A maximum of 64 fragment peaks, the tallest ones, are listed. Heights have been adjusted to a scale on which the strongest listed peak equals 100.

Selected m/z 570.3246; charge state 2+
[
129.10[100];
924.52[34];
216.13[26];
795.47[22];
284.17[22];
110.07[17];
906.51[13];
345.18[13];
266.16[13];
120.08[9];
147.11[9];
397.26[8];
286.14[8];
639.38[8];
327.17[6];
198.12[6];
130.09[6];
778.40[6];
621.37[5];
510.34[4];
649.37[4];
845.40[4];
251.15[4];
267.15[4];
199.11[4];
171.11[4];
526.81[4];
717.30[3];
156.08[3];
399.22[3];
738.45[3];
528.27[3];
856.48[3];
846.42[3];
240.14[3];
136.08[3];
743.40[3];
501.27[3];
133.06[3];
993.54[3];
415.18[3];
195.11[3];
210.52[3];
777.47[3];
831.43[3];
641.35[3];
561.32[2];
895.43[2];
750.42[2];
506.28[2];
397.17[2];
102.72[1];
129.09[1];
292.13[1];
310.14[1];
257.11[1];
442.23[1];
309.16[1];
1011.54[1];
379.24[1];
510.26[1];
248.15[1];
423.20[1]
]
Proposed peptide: SKEGVEILHK, secure
PTMs: none | Chemical formula: C50H86N14O16 | Monoisotopic mass: 1138.6346 Da | Matched intensity: 82% | Bonds covered: 9 of 9 | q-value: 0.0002 | Protein match: (R)-2-hydroxy-4-methylpentanoate CoA-transferase (hadA, Q5U921) | Location: 77-86 | Taxon: Clostridioides difficile | Precursor neutral mass: 1138.635 Da | Residues the ladder does not order: none
Ions assigned:
[
129.10[100] y1-H2O;
924.52[34] y8;
216.13[26] b2;
795.47[22] y7;
284.17[22] y2;
110.07[17] immonium H;
906.51[13] y8-H2O;
345.18[13] b3;
266.16[13] y2-H2O;
120.08[9] ?;
147.11[9] y1;
397.26[8] y3;
286.14[8] int. EGV;
639.38[8] y5;
327.17[6] b3-H2O;
198.12[6] b2-H2O;
130.09[6] y1-NH3;
778.40[6] ?;
621.37[5] y5-H2O;
510.34[4] y4;
649.37[4] ?;
845.40[4] ?;
251.15[4] int. LH;
267.15[4] y2-NH3;
199.11[4] b2-NH3;
171.11[4] ?;
526.81[4] y9++;
717.30[3] ?;
156.08[3] ?;
399.22[3] int. GVEI;
738.45[3] y6;
528.27[3] ?;
856.48[3] b8;
846.42[3] ?;
240.14[3] ?;
136.08[3] ?;
743.40[3] b7;
501.27[3] b5;
133.06[3] ?;
993.54[3] b9;
415.18[3] int. EGVE;
195.11[3] ?;
210.52[3] ?;
777.47[3] y7-H2O;
831.43[3] ?;
641.35[3] ?;
561.32[2] precursor-H2O++;
895.43[2] ?;
750.42[2] ?;
506.28[2] ?;
397.17[2] ?;
102.72[1] ?;
129.09[1] ?;
292.13[1] ?;
310.14[1] ?;
257.11[1] ?;
442.23[1] ?;
309.16[1] ?;
1011.54[1] ?;
379.24[1] y3-H2O;
510.26[1] ?;
248.15[1] ?;
423.20[1] ?
]

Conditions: The sample originates from Clostridioides difficile 630. The sample: strain: 630; material: spores; extract: total spore proteins, urea 8 M. The enzyme used for digestion was trypsin. Setup: Q Exactive HF, HCD.